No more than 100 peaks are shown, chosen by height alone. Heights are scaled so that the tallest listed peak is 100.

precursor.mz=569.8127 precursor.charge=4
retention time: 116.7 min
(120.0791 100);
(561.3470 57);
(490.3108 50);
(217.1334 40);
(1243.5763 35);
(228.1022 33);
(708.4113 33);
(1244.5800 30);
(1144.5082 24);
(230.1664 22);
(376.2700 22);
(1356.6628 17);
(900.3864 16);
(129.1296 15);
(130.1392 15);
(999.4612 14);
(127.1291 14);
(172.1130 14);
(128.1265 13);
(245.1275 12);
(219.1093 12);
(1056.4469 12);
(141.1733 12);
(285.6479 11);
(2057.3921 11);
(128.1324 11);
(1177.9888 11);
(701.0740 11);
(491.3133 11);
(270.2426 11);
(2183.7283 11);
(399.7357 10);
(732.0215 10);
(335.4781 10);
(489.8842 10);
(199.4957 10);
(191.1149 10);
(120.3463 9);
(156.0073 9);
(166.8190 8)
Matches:
  MLAEDELRDAVLLVFANK(tmt) (confidence 0.90)
Mods: a TMT 6/10/11-plex tag on K18
Formula: C99[13C]4H171N24[15N]O30S
Calculated mass: 2275.2449 Da
Precursor error: -10.2 ppm
Measured neutral mass: 2275.222 Da
Fragment annotation:
ion	m/z
y(1)	376.2700
y(2)	490.3108
y(3)	561.3470
y(4)	708.4113
b(2)	245.1275
b(10)	1144.5082
b(11)	1243.5763
b(12)	1356.6628
b(9)-NH3	1056.4469
a(2)	217.1334
FA-CO internal	191.1149
FA internal	219.1093
immonium F	120.0791
whole tag	230.1664
reporter	127.1291
reporter	128.1265
reporter	128.1324
reporter	129.1296
reporter	130.1392
y(2) isotope	491.3133
b(11) isotope	1244.5800

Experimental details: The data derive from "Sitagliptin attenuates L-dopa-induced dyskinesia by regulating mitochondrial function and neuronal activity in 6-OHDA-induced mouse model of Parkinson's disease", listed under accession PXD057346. This sample is of Mus musculus origin. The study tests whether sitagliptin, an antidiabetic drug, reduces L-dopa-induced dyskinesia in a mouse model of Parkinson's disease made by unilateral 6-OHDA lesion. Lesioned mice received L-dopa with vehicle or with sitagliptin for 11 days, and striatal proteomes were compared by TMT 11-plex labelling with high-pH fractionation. Sample details: run type: fraction series; material: striatum; mixed conditions: vehicle + L-dopa and sitagliptin + L-dopa; fraction: fraction 11. enzyme=trypsin. MS/MS on Orbitrap Exploris 240, fragmentation by HCD.